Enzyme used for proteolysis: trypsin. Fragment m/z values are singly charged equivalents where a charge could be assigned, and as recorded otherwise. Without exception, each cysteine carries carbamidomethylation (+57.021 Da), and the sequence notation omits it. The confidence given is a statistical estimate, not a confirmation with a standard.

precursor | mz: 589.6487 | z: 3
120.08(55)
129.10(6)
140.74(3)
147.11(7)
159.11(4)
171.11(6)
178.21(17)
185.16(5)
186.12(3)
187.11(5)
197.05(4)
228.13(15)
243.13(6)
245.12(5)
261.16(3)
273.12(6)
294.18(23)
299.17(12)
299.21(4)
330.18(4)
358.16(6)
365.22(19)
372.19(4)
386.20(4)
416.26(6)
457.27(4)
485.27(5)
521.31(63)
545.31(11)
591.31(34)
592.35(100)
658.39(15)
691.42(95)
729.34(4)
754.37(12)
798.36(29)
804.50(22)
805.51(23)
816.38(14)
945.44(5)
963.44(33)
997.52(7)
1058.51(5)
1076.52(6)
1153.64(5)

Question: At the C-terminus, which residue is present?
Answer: K (lysine).

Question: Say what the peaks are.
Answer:
- 147.11: y1
- 294.18: y2
- 365.22: y3
- 521.31: y5
- 261.16: y5^2
- 592.35: y6
- 691.42: y7
- 804.50: y8
- 1153.64: y11
- 187.11: b2
- 372.19: b5
- 485.27: b6
- 729.34: b8
- 816.38: b9
- 963.44: b10
- 1076.52: b11
- 129.10: y1-H2O
- 798.36: b9-H2O
- 945.44: b10-H2O
- 1058.51: b11-H2O
- 159.11: a2
- 457.27: a6
- 171.11: int(VA)
- 228.13: int(VAG)
- 243.13: int(LE)
- 273.12: int(SGGA)
- 299.17: int(GGAL)
- 358.16: int(LED)
- 120.08: imm. F
- 805.51: y8 isotope

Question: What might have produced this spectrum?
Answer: VSGGALEDSFLVAGVAFK
Estimated confidence: 99%

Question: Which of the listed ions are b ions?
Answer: b2, b5, b6, b8, b9, b10 and b11.

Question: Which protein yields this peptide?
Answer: T-complex protein 1 subunit eta (LOC113507248, A0A7E5WZQ1, Trichoplusia ni), residues 200 to 217.

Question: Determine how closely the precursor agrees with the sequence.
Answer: theoretical_mz=589.6490; error=-0.4 ppm.